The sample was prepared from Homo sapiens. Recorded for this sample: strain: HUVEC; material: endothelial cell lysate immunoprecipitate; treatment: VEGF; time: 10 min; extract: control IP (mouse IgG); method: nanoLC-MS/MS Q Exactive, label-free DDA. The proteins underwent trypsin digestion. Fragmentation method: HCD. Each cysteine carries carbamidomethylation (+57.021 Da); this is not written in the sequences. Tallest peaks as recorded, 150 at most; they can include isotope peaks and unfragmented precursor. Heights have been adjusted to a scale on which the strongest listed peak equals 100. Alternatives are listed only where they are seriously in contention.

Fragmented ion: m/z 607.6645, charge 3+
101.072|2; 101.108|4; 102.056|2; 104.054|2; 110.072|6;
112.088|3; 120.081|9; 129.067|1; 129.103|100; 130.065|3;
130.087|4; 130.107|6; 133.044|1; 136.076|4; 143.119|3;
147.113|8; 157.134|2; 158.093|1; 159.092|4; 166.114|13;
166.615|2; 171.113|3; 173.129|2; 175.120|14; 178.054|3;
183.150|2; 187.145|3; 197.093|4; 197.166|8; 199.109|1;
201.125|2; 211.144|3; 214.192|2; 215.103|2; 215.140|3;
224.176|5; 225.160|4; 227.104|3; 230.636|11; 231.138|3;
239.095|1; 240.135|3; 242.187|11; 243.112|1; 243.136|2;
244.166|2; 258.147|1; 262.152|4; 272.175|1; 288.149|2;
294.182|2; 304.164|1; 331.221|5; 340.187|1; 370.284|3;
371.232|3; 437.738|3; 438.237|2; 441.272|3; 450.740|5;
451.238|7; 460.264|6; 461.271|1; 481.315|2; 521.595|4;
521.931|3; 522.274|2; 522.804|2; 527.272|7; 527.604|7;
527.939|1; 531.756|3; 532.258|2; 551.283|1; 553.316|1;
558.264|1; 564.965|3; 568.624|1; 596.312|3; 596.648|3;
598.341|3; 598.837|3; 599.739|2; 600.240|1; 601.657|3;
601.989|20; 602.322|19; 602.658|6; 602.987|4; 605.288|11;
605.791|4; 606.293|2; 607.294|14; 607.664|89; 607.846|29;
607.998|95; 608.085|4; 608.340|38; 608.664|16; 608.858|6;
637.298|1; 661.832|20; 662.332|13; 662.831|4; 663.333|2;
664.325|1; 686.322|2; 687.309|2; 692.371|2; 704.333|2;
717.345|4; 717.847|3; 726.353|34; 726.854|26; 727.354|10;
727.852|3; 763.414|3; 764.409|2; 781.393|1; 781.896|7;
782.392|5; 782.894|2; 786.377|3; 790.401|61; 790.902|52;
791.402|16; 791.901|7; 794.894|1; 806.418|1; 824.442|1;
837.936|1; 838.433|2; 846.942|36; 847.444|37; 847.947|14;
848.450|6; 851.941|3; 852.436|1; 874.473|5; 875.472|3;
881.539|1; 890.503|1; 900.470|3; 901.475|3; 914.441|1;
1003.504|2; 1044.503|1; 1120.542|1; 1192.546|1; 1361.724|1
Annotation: 175.120 -> y1; 331.221 -> y2; 166.114 -> y2^2; 460.264 -> y3; 230.636 -> y3^2; 288.149 -> y4^2; 704.333 -> y5; 531.756 -> y8^2; 605.288 -> y9^2; 661.832 -> y10^2; 726.353 -> y11^2; 790.401 -> y12^2; 527.272 -> y12^3; 846.942 -> y13^2; 564.965 -> y13^3; 242.187 -> b2; 370.284 -> b3; 1361.724 -> b11; 158.093 -> y1-NH3; 558.264 -> y4-NH3; 686.322 -> y5-H2O; 687.309 -> y5-NH3; 786.377 -> y6-NH3; 914.441 -> y7-NH3; 1192.546 -> y9-NH3; 717.345 -> y11-H2O^2; 781.393 -> y12-H2O^2; 837.936 -> y13-H2O^2; 838.433 -> y13-NH3^2; 224.176 -> b2-H2O; 225.160 -> b2-NH3; 481.315 -> b4-H2O; 101.108 -> a1; 214.192 -> a2; 601.657 -> prec-H2O^3; 601.989 -> prec-NH3^3; 607.664 -> prec^3; 215.140 -> internal EI-CO; 240.135 -> internal KE-H2O; 243.136 -> internal EI; 258.147 -> internal KE; 371.232 -> internal LKE; 101.072 -> imm. Q; 102.056 -> imm. E; 104.054 -> imm. M; 112.088 -> imm. R-NH3; 120.081 -> imm. F; 166.615 -> y2^2+i; 231.138 -> y3^2+i; 461.271 -> y3+i; 527.604 -> y12^3+i; 527.939 -> y12^3+2i; 532.258 -> y8^2+i; 602.322 -> prec-NH3^3+i; 602.658 -> prec-NH3^3+2i; 602.987 -> prec-NH3^3+3i; 605.791 -> y9^2+i; 606.293 -> y9^2+2i; 607.998 -> prec^3+i; 662.332 -> y10^2+i; 662.831 -> y10^2+2i; 663.333 -> y10^2+3i; 717.847 -> y11-H2O^2+i; 726.854 -> y11^2+i; 727.354 -> y11^2+2i; 727.852 -> y11^2+3i; 790.902 -> y12^2+i; 791.402 -> y12^2+2i; 791.901 -> y12^2+3i; 847.444 -> y13^2+i; 847.947 -> y13^2+2i; 848.450 -> y13^2+3i
Sequence: KLKEIFMQVEDERR (near certain, 99%)
Monoisotopic mass: 1819.9615 Da
Error: +5.6 ppm
Bonds covered: 11 of 13
Protein match: Myosin-10 (MYH10, P35580)
Location: 1850-1863
Observed mass: 1819.972 Da
Stretches of unproven order: M7-V9